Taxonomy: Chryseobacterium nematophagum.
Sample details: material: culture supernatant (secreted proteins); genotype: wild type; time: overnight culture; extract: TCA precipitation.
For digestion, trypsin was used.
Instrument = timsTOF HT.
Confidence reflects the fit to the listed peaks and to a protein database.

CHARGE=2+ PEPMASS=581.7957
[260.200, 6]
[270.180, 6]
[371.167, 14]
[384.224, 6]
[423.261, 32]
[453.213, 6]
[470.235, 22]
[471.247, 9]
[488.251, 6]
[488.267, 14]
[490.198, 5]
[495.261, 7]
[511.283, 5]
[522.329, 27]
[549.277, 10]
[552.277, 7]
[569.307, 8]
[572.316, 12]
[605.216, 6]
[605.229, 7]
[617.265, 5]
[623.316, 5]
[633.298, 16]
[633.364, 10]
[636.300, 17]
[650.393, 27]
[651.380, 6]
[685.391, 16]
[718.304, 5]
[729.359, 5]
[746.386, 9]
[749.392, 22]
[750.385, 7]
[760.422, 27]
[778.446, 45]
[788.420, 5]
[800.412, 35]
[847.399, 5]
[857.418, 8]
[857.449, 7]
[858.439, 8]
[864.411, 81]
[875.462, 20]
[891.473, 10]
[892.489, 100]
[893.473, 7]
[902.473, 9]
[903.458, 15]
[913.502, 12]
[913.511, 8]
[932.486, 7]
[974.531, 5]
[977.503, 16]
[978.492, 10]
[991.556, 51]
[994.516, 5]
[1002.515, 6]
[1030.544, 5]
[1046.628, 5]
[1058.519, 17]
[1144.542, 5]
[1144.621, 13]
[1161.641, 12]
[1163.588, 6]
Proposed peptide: NAIDLM(ox)NDLK
Est. probability: 99%
Alternatives: -
Modified residues: oxidation on M6; Elemental formula: C48H83N13O18S; Theoretical neutral mass: 1161.5700 Da; Explained intensity: 21%; Protein: Peptidase M12A domain-containing protein (D1632_10425, A0A3M7LB54); Residues: 263-272; Organism: Chryseobacterium nematophagum; Residues the ladder does not order: N1-A2, M6-D8, L9-K10
Ions assigned: 864.411 y7, 749.392 y6, 636.300 y5, 977.503 y8, 685.391 y6-CH4SO, 913.502 y8-CH4SO, 471.247 y4-H2O, 260.200 y2, 847.399 y7-NH3, 1030.544 y9-H2O